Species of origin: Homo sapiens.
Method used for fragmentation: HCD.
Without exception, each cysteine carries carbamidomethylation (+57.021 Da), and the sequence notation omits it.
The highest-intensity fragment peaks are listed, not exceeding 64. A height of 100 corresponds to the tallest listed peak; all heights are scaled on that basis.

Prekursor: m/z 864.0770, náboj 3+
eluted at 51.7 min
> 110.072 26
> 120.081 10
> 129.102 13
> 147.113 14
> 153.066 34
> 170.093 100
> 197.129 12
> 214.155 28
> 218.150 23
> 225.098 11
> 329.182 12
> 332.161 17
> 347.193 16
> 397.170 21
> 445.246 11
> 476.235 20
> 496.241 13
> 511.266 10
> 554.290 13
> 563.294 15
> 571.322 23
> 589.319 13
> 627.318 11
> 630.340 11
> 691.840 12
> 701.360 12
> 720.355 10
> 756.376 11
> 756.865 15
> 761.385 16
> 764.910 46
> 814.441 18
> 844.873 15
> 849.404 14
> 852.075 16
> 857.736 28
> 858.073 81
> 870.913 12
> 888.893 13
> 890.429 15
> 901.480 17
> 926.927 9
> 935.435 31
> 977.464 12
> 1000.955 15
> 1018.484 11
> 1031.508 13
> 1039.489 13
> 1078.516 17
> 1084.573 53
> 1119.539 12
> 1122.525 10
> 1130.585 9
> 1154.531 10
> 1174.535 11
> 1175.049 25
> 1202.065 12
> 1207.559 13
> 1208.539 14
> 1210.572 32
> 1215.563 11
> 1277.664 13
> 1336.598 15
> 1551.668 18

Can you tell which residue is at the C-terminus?
K, that is, lysine.

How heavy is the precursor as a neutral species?
Neutral mass = 3 × (m/z − 1.00728) = 2589.209 Da.

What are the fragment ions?
y1 +K 147.113
y2 +A 218.150
y3 +E 347.193
y4 +E 476.235
y5 +L 589.319
y6 +M 720.355
y7 +E 849.404
y8 +Q 977.464
y9 +T 1078.516
y10 +E 1207.559
y11 +E 1336.598
y13 +SQ 1551.668
y14++ +H 844.873
y17++ +FIS 1018.484
y21++ 1210.572
b13++ 756.865
b19++ 1122.525
y1-H2O 129.102
y3-H2O 329.182
y21-NH3++ 1202.065
b9-H2O++ 511.266
b16-H2O++ 926.927
precursor-H2O+++ 858.073
immonium H 110.072
immonium F 120.081

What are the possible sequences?
1. (ac)-QIGDVFISHSQEETQEMLEEAK: high, 90%

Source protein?
Prefoldin subunit 4 (PFDN4, Q9NQP4), residues 70 to 91.

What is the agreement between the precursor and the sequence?
Referenced to the computed m/z of 864.0708, the error is +7.2 ppm.

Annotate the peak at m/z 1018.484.
The signal at m/z 1018.484 is annotated y17++: the last 17 residues (FISHSQEETQEMLEEAK), charge 2+.